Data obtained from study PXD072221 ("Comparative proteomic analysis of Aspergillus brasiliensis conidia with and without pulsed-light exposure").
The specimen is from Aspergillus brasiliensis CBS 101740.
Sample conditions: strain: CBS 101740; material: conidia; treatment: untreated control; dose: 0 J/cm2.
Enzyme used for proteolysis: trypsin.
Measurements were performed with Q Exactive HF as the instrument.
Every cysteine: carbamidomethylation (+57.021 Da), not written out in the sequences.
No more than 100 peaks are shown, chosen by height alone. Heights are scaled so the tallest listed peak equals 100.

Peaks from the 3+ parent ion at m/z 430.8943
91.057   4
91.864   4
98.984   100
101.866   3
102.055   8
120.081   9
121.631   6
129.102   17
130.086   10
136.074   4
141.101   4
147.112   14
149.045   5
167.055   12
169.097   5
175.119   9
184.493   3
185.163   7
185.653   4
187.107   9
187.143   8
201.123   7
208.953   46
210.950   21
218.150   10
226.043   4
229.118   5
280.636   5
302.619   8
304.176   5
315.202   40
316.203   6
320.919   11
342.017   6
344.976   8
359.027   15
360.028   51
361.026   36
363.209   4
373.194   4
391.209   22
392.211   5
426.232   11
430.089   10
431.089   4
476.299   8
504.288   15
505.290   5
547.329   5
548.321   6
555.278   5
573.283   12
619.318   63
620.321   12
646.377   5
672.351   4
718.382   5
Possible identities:
  RFSLDVEEPAK, probability 0.99
Modified residues: none; Molecular formula: C57H91N15O19; Calculated monoisotopic mass: 1289.6616 Da; Bonds covered: 8 of 10; Organism: Aspergillus brasiliensis; Neutral mass: 1289.661 Da
Matched peaks: 102.055 -> Imm-E, 120.081 -> Imm-F, 129.102 -> y1-H2O, 130.086 -> y1-NH3, 147.112 -> y1, 201.123 -> y2-NH3, 218.150 -> y2, 304.176 -> b2, 315.202 -> y3, 316.203 -> y3 iso1, 363.209 -> a3, 373.194 -> b3-H2O, 391.209 -> b3, 392.211 -> b3 iso1, 426.232 -> y4-H2O, 476.299 -> a4, 504.288 -> b4, 505.290 -> b4 iso1, 555.278 -> y5-H2O, 573.283 -> y5, 619.318 -> b5, 620.321 -> b5 iso1, 672.351 -> y6, 718.382 -> b6